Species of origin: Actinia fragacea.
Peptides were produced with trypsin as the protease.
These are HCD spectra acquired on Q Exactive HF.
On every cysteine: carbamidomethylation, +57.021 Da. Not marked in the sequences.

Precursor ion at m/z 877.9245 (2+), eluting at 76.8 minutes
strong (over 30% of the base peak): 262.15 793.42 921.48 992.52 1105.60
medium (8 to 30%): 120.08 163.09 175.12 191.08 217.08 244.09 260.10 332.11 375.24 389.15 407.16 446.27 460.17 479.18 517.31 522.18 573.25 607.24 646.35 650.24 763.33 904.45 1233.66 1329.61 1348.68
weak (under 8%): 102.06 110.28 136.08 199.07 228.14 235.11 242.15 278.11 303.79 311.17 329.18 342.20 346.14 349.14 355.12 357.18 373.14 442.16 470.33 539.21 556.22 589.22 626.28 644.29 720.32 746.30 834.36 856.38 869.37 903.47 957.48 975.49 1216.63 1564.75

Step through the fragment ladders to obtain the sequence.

The 2+ precursor at m/z 877.9245 corresponds to a neutral mass of 1753.834 Da.

y series | from C-terminus | start H2O + H+ (19.018):
y1 175.12: +156.10 = R
y2 262.15: +87.03 = S
y3 375.24: +113.09 = L/I
y4 446.27: +71.03 = A
y5 517.31: +71.04 = A
y6 646.35: +129.04 = E
y7 793.42: +147.07 = F
y8 921.48: +128.06 = Q
y9 992.52: +71.04 = A
y10 1105.60: +113.08 = L/I
y11 1233.66: +128.06 = Q
y12 1348.68: +115.02 = D
Remaining mass between the last y ion and MH+: 406.16 = a stretch of undetermined residues

b ions: N-terminus first, starting mass one proton (1.007):
b1 191.08: +190.07 = F with the terminal +43.01
b2 278.11: +87.03 = S
b3 407.16: +129.05 = E
b4 522.18: +115.02 = D
b5 650.24: +128.06 = Q
b6 763.33: +113.09 = L/I
b7 834.36: +71.03 = A

The peptide matched here is (+43.01)-FSEDQLAQFEAAISR; its mass is calculated as 1753.827 Da. These steps cannot tell L from I.

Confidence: 85%
What each peak is: 992.52 = y9, 793.42 = y7, 921.48 = y8, 1105.60 = y10, 262.15 = y2, 517.31 = y5, 646.35 = y6, 1348.68 = y12, 460.17 = int. SEDQ, 446.27 = y4, 763.33 = b6, 120.08 = imm F, 375.24 = y3, 522.18 = b4, 332.11 = int. SED, 191.08 = b1, 163.09 = a1, 217.08 = int. SE, 389.15 = b3-H2O, 260.10 = b2-H2O, 1233.66 = y11, 650.24 = b5, 175.12 = y1, 904.45 = y8-NH3, 407.16 = b3, 244.09 = int. DQ, 278.11 = b2, 903.47 = y8-H2O, 355.12 = int. EDQ-H2O, 373.14 = int. EDQ, 1216.63 = y11-NH3, 357.18 = int. DQL, 199.07 = int. SE-H2O, 746.30 = b6-NH3, 975.49 = y9-NH3, 102.06 = imm E, 834.36 = b7, 242.15 = int. QL